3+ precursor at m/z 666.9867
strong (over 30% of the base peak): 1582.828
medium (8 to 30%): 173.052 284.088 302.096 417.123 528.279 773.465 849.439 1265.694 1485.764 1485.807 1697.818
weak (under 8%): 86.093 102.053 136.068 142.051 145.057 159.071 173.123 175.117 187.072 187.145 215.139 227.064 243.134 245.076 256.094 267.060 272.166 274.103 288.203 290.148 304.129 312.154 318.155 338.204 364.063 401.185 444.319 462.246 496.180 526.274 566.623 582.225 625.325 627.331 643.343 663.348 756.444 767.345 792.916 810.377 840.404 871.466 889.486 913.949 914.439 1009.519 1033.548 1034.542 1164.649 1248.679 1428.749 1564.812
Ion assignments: 1582.828 is y13+; 773.465 is y6+; 417.123 is b4+; 1265.694 is y10+; 1485.764 is y12+; 849.439 is y14++; 302.096 is b3+; 284.088 is b3-H2O+; 1697.818 is y14+; 173.052 is b2+; 1428.749 is y11+; 1034.542 is y8-NH3+; 1564.812 is y13-H2O+; 274.103 is a3+; 643.343 is y5-NH3+; 1164.649 is y9+; 245.076 is int(ED); 187.145 is int(TL-CO); 871.466 is y7-NH3+; 756.444 is y6-NH3+; 227.064 is int(ED-H2O); 215.139 is int(TL); 526.274 is y8++; 1033.548 is y8-H2O+; 175.117 is y1+; 913.949 is y15++; 1248.679 is y10-NH3+; 187.072 is int(GE); 288.203 is y2+; 566.623 is y14+++
Sequence: DGEDPGYTLYDLSERLR
P(correct): 99%
Modifications: none
Chemical formula: C86H131N23O32
Calculated mass: 1997.9330 Da
Precursor mass error: +2.6 ppm
Explained intensity: 74%
Bond coverage: 11 of 16
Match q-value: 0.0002
Protein match: Glutamate decarboxylase beta (gadB, P69911)
Protein positions: 384-400
Taxon: Escherichia coli
Observed mass: 1997.938 Da

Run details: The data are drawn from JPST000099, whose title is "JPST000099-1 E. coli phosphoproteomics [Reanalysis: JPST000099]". Organism: Escherichia coli. Sample details: extract: phosphopeptide enrichment. Digestion of the proteins employed trypsin. Run on TripleTOF 5600.